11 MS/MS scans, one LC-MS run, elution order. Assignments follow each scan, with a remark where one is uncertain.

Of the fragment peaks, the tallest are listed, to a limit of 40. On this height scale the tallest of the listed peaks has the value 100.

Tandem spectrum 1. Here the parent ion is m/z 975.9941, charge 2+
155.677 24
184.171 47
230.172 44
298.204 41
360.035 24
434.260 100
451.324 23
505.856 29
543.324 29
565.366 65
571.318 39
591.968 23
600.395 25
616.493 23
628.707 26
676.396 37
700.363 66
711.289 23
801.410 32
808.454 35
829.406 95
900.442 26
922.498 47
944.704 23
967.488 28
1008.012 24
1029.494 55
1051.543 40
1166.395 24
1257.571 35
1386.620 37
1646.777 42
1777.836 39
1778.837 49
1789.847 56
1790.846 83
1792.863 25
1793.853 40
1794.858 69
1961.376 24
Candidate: [TMTpro]-EHEEAENNEGGK[TMTpro] (0.99)
Explained intensity: 49%
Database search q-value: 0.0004
Fragment ions: 434.260 is b1 | 451.324 is y1 | 543.324 is a2 | 565.366 is y3 | 571.318 is b2 | 676.396 is y4-H2O | 700.363 is b3 | 801.410 is a4 | 808.454 is y5 | 829.406 is b4 | 900.442 is b5 | 922.498 is y6 | 967.488 is parent-NH3 2+ | 1029.494 is b6 | 1051.543 is y7 | 1257.571 is b8 | 1386.620 is b9

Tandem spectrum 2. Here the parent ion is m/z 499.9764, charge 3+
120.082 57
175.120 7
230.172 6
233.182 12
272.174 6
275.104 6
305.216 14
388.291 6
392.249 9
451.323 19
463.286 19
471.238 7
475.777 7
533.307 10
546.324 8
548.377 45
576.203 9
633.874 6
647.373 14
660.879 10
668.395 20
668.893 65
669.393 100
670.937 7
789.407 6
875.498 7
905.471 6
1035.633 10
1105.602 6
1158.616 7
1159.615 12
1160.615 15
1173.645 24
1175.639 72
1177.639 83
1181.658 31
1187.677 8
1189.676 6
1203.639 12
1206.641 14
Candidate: [TMTpro]-SAPSFRPK[TMTpro] (0.99)
Explained intensity: 25%
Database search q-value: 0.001
Fragment ions: 120.082 is imm(F) | 305.216 is tag ion | 392.249 is b1 | 451.323 is y1 | 463.286 is b2 | 475.777 is b6 2+ | 548.377 is y2 | 647.373 is b4 | 1035.633 is y6

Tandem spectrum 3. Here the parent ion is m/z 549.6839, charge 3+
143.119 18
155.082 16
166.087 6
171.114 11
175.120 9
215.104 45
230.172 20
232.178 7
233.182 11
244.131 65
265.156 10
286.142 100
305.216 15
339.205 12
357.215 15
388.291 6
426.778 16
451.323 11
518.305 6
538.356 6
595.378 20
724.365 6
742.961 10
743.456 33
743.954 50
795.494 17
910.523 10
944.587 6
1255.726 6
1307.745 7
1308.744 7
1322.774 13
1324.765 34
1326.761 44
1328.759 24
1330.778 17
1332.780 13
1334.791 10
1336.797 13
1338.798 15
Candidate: [TMTpro]-K[TMTpro]DSIGSK[TMTpro] (0.90)
Explained intensity: 12%
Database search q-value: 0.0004
Fragment ions: 305.216 is tag ion | 426.778 is b2 2+ | 451.323 is y1 | 538.356 is y2 | 595.378 is y3 | 795.494 is y5 | 910.523 is y6

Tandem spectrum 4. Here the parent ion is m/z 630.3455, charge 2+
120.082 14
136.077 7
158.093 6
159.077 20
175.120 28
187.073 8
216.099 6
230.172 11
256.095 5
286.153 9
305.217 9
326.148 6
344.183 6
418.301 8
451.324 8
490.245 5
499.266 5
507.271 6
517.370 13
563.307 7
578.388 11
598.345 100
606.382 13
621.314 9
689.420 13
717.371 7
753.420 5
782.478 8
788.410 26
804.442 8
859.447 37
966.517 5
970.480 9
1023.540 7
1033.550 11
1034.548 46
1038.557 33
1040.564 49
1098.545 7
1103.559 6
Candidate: [TMTpro]-STLM[Oxidation]FGQR (0.90)
Explained intensity: 37%
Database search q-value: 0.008
Fragment ions: 120.082 is imm(F) | 158.093 is y1-NH3 | 175.120 is y1 | 286.153 is y2-NH3 | 305.217 is tag ion | 490.245 is y4-NH3 | 507.271 is y4 | 578.388 is a3 | 598.345 is parent-CH4SO 2+ | 606.382 is b3 | 689.420 is b4-CH4SO | 753.420 is b4

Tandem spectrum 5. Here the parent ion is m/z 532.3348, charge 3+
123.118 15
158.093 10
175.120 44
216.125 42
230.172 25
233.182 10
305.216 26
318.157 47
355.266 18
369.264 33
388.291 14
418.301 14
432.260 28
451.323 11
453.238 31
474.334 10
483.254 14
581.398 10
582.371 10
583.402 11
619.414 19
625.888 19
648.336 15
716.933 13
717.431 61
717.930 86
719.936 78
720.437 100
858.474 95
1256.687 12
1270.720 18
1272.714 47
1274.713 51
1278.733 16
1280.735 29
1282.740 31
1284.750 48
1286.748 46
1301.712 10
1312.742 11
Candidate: [TMTpro]-K[TMTpro]PLSESLGR (0.99)
Explained intensity: 24%
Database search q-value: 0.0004
Fragment ions: 158.093 is y1-NH3 | 175.120 is y1 | 305.216 is tag ion | 369.264 is b1 2+ | 432.260 is y4 | 474.334 is b3 2+ | 582.371 is b5 2+ | 625.888 is b6 2+ | 648.336 is y6 | 858.474 is y8

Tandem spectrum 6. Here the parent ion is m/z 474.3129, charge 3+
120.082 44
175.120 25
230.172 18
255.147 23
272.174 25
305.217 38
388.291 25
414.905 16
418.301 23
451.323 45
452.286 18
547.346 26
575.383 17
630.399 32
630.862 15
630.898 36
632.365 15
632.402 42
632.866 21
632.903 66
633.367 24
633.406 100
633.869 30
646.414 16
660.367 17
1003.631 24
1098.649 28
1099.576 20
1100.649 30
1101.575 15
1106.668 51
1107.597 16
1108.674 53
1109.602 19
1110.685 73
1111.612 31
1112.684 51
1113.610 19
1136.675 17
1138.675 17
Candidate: [TMTpro]-LEVAK[TMTpro]PR (0.90)
Explained intensity: 18%
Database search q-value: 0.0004
Fragment ions: 175.120 is y1 | 255.147 is y2-NH3 | 272.174 is y2 | 305.217 is tag ion | 418.301 is b1 | 547.346 is b2 | 575.383 is b5 2+ | 646.414 is b3 | 1003.631 is y6

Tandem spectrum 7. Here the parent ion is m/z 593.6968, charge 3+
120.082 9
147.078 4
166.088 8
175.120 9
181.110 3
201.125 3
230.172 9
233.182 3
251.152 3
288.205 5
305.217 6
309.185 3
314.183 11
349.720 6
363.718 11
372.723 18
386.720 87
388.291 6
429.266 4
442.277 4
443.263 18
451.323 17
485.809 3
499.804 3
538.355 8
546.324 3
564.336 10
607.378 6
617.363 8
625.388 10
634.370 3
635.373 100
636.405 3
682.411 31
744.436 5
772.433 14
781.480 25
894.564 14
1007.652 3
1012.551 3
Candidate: [TMTpro]-SATAHIIVGSSK[TMTpro] (0.99)
Explained intensity: 74%
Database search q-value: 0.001
Fragment ions: 251.152 is int. HI | 305.217 is tag ion | 386.720 is b5 2+ | 443.263 is b6 2+ | 451.323 is y1 | 499.804 is b7 2+ | 538.355 is y2 | 546.324 is b3-H2O | 564.336 is b3 | 607.378 is y3-H2O | 617.363 is b4-H2O | 625.388 is y3 | 635.373 is b4 | 682.411 is y4 | 744.436 is a5 | 772.433 is b5 | 781.480 is y5 | 894.564 is y6 | 1007.652 is y7

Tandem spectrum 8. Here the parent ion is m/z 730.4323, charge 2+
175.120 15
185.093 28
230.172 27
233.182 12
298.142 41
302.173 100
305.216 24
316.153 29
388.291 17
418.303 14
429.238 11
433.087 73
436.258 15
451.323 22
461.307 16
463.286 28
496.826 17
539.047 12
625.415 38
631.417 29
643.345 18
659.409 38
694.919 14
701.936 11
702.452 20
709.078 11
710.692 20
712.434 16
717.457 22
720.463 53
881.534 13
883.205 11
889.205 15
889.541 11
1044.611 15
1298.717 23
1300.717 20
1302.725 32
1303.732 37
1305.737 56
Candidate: [TMTpro]-MQGLSSTK[TMTpro] (0.55)
Fragment ions: 305.216 is tag ion | 436.258 is b1 | 451.323 is y1

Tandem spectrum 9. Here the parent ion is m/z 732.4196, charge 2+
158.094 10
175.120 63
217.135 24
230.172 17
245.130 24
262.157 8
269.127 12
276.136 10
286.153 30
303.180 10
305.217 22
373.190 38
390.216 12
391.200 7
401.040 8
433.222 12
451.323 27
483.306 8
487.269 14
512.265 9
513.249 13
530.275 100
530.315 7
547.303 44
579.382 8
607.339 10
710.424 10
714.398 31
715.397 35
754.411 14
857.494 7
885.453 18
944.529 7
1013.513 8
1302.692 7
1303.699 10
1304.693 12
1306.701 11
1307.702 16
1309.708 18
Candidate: [TMTpro]-SQSFMQK[TMTpro] (0.90)
Explained intensity: 17%
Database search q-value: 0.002
Fragment ions: 305.217 is tag ion | 451.323 is y1 | 579.382 is y2 | 607.339 is b3 | 710.424 is y3 | 754.411 is b4 | 857.494 is y4 | 885.453 is b5 | 944.529 is y5 | 1013.513 is b6

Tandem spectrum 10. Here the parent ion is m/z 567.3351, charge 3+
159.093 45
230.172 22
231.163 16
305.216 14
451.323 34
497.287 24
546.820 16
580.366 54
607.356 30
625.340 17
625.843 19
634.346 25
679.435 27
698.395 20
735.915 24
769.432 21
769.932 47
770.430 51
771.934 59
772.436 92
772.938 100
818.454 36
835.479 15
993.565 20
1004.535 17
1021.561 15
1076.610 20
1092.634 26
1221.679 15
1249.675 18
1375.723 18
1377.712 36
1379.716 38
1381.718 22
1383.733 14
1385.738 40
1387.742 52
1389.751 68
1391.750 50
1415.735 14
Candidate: [TMTpro]-RYPGGWVEK[TMTpro] (0.99)
Explained intensity: 32%
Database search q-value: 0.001
Fragment ions: 159.093 is imm(W) | 231.163 is b1 2+ | 305.216 is tag ion | 451.323 is y1 | 580.366 is y2 | 607.356 is b2-NH3 | 625.340 is b8 2+ | 625.843 is b8 2+ M+1 | 679.435 is y3 | 818.454 is b5-NH3 | 835.479 is b5 | 993.565 is a6 | 1004.535 is b6-NH3 | 1021.561 is b6 | 1076.610 is y7 | 1221.679 is a8 | 1249.675 is b8

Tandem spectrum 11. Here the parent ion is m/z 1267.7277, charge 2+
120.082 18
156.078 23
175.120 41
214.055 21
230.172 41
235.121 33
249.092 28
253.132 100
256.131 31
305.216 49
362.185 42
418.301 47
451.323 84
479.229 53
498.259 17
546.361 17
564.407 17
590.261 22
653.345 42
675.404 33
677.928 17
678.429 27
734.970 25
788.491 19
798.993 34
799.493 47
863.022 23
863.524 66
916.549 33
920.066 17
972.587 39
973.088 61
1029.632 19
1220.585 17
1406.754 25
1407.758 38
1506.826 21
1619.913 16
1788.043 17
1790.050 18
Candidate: [TMTpro]-LQEIQLVGGQLAVVEPYAFR (0.90)
Explained intensity: 32%
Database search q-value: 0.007
Fragment ions: 120.082 is imm(F) | 175.120 is y1 | 305.216 is tag ion | 418.301 is b1 | 479.229 is int. PYAF | 546.361 is b2 | 653.345 is y5 | 675.404 is b3 | 788.491 is b4 | 916.549 is b5 | 1029.632 is b6 | 1406.754 is y13 | 1407.758 is y13 M+1

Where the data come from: Source organism: Mus musculus. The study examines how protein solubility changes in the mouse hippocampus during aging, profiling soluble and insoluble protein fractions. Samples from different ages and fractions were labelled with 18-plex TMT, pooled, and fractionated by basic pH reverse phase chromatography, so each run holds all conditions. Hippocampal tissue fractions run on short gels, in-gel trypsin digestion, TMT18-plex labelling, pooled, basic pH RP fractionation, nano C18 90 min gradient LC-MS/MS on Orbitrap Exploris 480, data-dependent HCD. The sample: run type: fraction series; material: hippocampus; fraction: 7. Digestion protease: trypsin. Spectra from Orbitrap Exploris 480, fragmentation method HCD.